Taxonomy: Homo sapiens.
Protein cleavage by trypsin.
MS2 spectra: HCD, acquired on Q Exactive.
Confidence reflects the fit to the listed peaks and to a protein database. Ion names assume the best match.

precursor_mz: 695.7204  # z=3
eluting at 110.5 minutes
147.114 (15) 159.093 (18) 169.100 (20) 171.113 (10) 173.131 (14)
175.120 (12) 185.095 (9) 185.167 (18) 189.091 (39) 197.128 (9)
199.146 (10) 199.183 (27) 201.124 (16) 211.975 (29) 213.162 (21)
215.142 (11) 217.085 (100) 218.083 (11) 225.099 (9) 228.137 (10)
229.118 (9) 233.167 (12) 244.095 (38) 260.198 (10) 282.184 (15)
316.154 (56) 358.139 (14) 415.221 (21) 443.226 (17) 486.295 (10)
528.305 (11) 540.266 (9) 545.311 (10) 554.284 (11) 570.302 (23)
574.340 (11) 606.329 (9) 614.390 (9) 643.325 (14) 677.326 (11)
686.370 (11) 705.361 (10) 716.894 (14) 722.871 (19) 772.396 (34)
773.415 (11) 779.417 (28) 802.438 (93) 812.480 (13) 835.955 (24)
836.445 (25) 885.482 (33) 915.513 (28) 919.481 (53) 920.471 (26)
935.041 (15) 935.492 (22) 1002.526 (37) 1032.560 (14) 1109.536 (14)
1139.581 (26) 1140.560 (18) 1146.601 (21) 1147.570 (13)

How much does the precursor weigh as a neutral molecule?
2084.139 Da, the result of (m/z minus 1.00728) times 3.

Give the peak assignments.
y1 +R = 175.120 | y5 = 574.340 | y6 +M = 705.361 | y7 +P = 802.438 | y8 +L = 915.513 | y9 +S = 1002.526 | y10 +H = 1139.581 | y10(2+) = 570.302 | y13(2+) +FSA = 722.871 | y14(2+) +L = 779.417 | y15(2+) +I = 835.955 | y16(2+) +V = 885.482 | y17(2+) +V = 935.041 | b2 +SE = 217.085 | b3 +V = 316.154 | b4 +V = 415.221 | b5 +I = 528.305 | a2 = 189.091 | int(SL-28) = 173.131 | int(VI-28) = 185.167 | int(VV) = 199.146 | int(SL) = 201.124 | int(VI) = 213.162 | int(HS) = 225.099 | int(EV) = 229.118

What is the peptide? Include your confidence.
SEVVILFSAHSLPMSVVNR (very high)

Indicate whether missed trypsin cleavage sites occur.
No, none.